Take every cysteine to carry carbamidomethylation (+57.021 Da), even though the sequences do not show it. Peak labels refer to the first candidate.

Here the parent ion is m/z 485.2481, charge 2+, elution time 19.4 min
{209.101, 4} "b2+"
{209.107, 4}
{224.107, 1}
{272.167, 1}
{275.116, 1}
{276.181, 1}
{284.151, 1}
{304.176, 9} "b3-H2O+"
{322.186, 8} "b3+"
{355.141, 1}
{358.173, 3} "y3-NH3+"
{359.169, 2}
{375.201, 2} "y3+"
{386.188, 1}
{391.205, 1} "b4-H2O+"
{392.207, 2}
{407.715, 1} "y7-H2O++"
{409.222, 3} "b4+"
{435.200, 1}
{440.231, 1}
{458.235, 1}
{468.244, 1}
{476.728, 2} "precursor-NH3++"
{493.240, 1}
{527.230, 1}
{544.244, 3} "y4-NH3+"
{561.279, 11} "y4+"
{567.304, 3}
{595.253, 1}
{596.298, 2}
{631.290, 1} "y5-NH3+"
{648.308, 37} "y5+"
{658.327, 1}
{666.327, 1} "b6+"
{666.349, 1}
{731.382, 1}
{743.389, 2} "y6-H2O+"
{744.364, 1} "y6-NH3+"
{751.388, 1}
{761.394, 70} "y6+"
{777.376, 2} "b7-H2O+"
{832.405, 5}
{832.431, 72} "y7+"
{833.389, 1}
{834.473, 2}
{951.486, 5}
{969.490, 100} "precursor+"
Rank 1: HAISWAER
Est. probability: 99%
PTMs: none | Elemental formula: C43H64N14O12 | Calculated monoisotopic mass: 968.4828 Da | Precursor error: -1.2 ppm | Explained intensity: 88% | Cleavages seen: 6 of 7 | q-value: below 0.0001 | From protein: Small ribosomal subunit protein bS6 (rpsF, A5FE77) | Position in protein: 96-103 | Taxon: Flavobacterium johnsoniae | Measured neutral mass: 968.482 Da | Residues whose order the peaks leave open: E7-R8

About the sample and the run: Sample source (organism): Flavobacterium johnsoniae. The sample: medium: CYE medium. Proteins were digested with trypsin. Which instrument? timsTOF Pro.